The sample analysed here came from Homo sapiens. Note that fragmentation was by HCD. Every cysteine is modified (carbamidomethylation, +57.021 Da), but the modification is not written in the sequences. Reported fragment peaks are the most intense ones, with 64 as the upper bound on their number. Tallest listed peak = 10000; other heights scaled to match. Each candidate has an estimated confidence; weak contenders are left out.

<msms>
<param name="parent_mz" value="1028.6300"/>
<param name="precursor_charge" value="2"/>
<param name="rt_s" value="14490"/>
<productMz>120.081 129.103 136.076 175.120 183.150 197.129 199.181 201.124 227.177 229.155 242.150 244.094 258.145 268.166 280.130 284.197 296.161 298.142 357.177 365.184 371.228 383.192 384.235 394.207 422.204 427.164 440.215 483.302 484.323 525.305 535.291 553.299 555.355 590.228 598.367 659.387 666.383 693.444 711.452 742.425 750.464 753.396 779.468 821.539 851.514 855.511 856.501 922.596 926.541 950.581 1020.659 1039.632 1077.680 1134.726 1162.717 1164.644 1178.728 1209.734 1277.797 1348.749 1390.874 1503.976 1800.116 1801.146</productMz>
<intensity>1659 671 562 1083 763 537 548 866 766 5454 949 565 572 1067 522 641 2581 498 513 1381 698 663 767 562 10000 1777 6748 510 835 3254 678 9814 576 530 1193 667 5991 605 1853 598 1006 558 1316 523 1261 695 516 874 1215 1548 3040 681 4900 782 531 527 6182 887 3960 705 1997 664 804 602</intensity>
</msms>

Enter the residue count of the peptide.
It contains 20 residues.

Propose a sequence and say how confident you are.
[Gln->pyro-Glu]-QLASGLLLVTGPLVLNRVPL
Estimated confidence: 0.99

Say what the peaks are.
197.129 is a2, 199.181 is int. LL-CO, 201.124 is int. VT, 227.177 is int. LL, 229.155 is y2, 258.145 is int. SGL, 268.166 is a3, 284.197 is int. GLL, 296.161 is b3, 365.184 is b4-H2O, 371.228 is int. SGLL, 383.192 is b4, 384.235 is int. LNR, 422.204 is b5-H2O, 440.215 is b5, 483.302 is int. VLNR, 484.323 is y4, 525.305 is a6, 535.291 is b6-H2O, 553.299 is b6, 598.367 is y5, 666.383 is b7, 693.444 is int. PLVLNR, 711.452 is y6, 779.468 is b8, 1020.659 is y9, 1077.680 is y10, 1178.728 is y11, 1277.797 is y12, 1390.874 is y13, 1503.976 is y14